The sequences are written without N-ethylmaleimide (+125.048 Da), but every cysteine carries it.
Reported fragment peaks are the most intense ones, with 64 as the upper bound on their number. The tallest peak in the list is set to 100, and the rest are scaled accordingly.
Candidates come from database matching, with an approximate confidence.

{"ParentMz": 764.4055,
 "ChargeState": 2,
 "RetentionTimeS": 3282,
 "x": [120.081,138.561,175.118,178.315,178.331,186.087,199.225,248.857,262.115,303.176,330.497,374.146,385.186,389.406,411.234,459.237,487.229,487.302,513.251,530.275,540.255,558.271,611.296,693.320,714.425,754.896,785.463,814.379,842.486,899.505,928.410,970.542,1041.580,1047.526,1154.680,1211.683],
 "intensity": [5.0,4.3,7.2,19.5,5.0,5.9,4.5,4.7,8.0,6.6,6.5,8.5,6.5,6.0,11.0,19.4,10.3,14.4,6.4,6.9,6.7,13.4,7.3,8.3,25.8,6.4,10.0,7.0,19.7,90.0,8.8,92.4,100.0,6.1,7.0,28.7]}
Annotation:
175.118 → y1
303.176 → y2
487.302 → y4
714.425 → y7
785.463 → y8
842.486 → y9
899.505 → y10
970.542 → y11
1041.580 → y12
1154.680 → y13
1211.683 → y14
186.087 → b3
374.146 → b5
487.229 → b6
558.271 → b7
814.379 → b11
540.255 → b7-H2O
611.296 → b8-H2O
459.237 → a6
530.275 → a7
What it could be:
1. GGAMGLAAGGAGAVALQR, probability 99%
Formula: C63H110N22O20S
Precursor mass error: -1.5 ppm
Explained intensity: 81%
Bond coverage: 12 of 17
Measured neutral mass: 1526.796 Da

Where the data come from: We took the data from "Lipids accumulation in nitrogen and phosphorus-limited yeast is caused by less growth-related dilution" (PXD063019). Organisms in this study: Yarrowia lipolytica and Rhodotorula toruloides. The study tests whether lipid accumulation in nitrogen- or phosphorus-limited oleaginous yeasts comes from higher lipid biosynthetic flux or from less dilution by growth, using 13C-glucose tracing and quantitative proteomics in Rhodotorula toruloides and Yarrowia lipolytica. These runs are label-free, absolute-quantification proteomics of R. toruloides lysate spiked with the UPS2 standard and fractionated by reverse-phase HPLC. Cryomilled cells lysed in SDS, reduced, NEM-alkylated, methanol-chloroform precipitated, UPS2 spiked, LysC/trypsin digested, medium-pH reverse-phase fractionated into 24 fractions; label-free DDA on nLC-1200 with Orbitrap Fusion Lumos, 90-min gradient. Recorded for this sample: strain: IFO0880; material: cells; method: label-free data-dependent acquisition, Orbitrap Fusion Lumos. Proteins were cut into peptides with trypsin. The fragmentation method was HCD.